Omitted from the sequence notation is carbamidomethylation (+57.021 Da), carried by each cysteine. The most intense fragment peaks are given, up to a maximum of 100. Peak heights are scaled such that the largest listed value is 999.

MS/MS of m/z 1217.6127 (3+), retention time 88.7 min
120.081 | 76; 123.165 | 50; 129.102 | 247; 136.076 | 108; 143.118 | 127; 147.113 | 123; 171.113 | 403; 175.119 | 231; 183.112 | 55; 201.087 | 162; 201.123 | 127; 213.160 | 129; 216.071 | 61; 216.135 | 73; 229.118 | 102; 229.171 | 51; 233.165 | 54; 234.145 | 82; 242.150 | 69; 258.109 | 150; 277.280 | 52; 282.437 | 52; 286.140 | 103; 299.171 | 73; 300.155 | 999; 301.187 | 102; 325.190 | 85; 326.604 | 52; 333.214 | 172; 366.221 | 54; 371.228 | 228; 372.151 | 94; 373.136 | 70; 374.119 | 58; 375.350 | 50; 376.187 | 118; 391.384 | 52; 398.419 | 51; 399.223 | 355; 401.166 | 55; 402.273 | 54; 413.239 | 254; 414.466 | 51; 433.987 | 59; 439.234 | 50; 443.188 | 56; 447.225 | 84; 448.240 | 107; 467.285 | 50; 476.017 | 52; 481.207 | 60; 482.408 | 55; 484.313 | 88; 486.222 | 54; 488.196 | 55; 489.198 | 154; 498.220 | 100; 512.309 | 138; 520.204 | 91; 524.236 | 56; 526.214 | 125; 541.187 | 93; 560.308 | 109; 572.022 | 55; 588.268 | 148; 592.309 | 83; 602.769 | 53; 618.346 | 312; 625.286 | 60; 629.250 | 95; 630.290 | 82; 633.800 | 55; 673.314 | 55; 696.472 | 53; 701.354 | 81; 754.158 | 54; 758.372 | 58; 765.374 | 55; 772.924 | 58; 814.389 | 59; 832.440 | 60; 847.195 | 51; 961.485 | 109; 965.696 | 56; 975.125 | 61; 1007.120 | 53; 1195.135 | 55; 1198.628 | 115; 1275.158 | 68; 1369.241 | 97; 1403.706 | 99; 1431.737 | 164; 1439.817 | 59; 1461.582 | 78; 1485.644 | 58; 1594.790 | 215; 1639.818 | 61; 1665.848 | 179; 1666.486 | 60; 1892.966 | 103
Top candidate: VAEVLFDAADANAIEEVNLAYENVKEVDGLDVSK via the M+1 peak (confidence 0.90)
Modified residues: none | Molecular formula: C160H253N39O58 | Matched intensity: 52% | From protein: Cytoplasmic dynein 1 heavy chain 1 (DYNC1H1, Q14204) | Residues: 507-540 | Order taken from the database: V1-A2, F6-V17, N18-L19, E22-K25, V27-D28, G29-L30
Ions assigned:
120.081: imm F
129.102: y1-H2O
136.076: imm Y
143.118: a2
147.113: y1
171.113: b2
216.135: y2-H2O
234.145: y2
258.109: internal DAA
286.140: internal DGL
299.171: internal NAI
300.155: b3
333.214: y3
371.228: a4
372.151: internal ADAN
373.136: internal DAAD
376.187: internal LFD
399.223: b4
401.166: internal EVDG
413.239: internal AEVL
447.225: internal LFDA
448.240: y4
484.313: a5
512.309: b5
618.346: y6
832.440: y8
961.485: y9
1431.737: y13
1594.790: y14
1665.848: y15
1892.966: y17

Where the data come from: The sample was sourced from Homo sapiens. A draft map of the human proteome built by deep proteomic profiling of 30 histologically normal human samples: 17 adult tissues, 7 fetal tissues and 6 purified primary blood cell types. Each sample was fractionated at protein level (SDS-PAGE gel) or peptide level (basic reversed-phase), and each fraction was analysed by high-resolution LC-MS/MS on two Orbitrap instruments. The sample: clinical group: histologically normal; time: fetal; material: liver; extract: basic reversed-phase peptide fractionation; method: basic reversed-phase fractionation, LTQ Orbitrap Elite; fraction: 09. The peptides come from proteins digested with trypsin. Fragmentation | HCD.